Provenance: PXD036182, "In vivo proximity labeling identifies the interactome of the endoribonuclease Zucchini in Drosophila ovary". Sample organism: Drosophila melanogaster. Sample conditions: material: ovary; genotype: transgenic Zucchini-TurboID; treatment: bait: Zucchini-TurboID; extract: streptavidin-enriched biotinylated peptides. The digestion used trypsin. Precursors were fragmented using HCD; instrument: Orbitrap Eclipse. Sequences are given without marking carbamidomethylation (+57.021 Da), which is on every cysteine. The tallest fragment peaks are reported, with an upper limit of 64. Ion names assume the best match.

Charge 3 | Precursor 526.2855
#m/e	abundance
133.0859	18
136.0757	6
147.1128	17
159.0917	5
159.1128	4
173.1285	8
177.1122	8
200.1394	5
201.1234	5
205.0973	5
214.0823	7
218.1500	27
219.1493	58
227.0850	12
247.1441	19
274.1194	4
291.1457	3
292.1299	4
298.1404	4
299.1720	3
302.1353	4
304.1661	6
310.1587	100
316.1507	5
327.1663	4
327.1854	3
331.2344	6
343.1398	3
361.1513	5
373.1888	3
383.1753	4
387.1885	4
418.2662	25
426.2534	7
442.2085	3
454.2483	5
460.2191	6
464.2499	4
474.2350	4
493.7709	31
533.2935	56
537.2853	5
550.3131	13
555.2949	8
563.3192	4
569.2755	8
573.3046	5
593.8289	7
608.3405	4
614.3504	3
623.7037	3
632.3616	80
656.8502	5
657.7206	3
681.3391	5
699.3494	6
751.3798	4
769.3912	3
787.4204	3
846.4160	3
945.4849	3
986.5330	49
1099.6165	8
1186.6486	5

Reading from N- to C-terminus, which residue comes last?
The residue is lysine (K).

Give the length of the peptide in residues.
13 residues in total.

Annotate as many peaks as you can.
632.3616 [y6] | 219.1493 [a2] | 533.2935 [y5] | 986.5330 [y7] | 493.7709 [y7++] | 218.1500 [y2] | 418.2662 [y4] | 247.1441 [b2] | 147.1128 [y1] | 550.3131 [y8++] | 555.2949 [int SIK(bio)] | 1099.6165 [y8] | 569.2755 [int K(bio)VD] | 593.8289 [y9++] | 426.2534 [int K(bio)V-CO] | 331.2344 [y3] | 460.2191 [b5-H2O] | 304.1661 [b3] | 454.2483 [int K(bio)V] | 316.1507 [int DSL] | 201.1234 [y2-NH3] | 205.0973 [int FG] | 656.8502 [y11-H2O++] | 200.1394 [y2-H2O] | 573.3046 [b6-H2O] | 1186.6486 [y9] | 537.2853 [int SIK(bio)-H2O] | 387.1885 [int DSLA] | 302.1353 [int VDS] | 292.1299 [int FGS] | 298.1404 [int DSL-H2O] | 274.1194 [int FGS-H2O] | 373.1888 [b4-H2O] | 945.4849 [b7] | 614.3504 [y6-H2O]

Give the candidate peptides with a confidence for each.
VFGSSIK(bio)VDSLAK
ID confidence: very likely

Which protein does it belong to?
T-complex protein 1 subunit beta (CCT2, Q9W392), residues 251 to 263.

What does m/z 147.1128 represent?
m/z 147.1128 is due to y1, that is, the last residue (K), charge 1+.